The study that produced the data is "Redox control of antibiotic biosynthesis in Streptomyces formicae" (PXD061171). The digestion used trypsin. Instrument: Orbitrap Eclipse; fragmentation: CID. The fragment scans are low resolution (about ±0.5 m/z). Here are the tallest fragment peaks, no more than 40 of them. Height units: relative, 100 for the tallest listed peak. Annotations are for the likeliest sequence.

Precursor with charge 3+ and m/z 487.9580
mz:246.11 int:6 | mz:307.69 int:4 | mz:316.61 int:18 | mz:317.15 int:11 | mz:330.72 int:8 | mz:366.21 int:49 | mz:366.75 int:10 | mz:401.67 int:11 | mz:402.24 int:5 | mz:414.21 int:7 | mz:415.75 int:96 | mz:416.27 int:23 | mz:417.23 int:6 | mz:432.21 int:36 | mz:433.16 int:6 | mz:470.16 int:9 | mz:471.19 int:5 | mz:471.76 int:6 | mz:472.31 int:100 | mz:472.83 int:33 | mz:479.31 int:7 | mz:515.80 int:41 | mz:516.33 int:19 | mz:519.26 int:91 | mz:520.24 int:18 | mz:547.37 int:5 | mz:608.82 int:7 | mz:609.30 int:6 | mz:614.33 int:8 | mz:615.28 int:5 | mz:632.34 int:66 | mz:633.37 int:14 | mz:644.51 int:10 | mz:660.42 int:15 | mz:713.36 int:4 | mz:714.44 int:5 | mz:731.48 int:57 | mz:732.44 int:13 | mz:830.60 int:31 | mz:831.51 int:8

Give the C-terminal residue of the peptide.
Arginine (R).

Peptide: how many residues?
11 residues.

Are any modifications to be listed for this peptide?
Yes. Mods: a TMTpro tag on the N-terminus.

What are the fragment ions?
- 246.11: y(2)
- 317.15: y(3)
- 432.21: y(4)
- 519.26: y(5)
- 632.34: y(6)
- 316.61: y(6)^2
- 366.21: y(7)^2
- 401.67: y(8)^2
- 547.37: b(2)
- 660.42: b(3)
- 830.60: b(5)
- 415.75: b(5)^2
- 472.31: b(6)^2
- 515.80: b(7)^2
- 608.82: b(9)^2
- 644.51: b(10)^2
- 414.21: y(4)-H2O
- 614.33: y(6)-H2O
- 307.69: y(6)-H2O^2
- 731.48: b(4) or y(7)
- 433.16: y(4) M+1
- 520.24: y(5) M+1
- 633.37: y(6) M+1
- 831.51: b(5) M+1

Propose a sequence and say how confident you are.
[TMTpro]-ELLAVISDAAR
How sure: near certain

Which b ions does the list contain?
b2, b3, b5, b6, b7, b9 and b10.

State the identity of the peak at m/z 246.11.
For m/z 246.11, the assignment is y(2): the last 2 residues (AR), charge 1+.

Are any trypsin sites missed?
It has none.

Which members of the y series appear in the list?
y2, y3, y4, y5, y6, y7 and y8.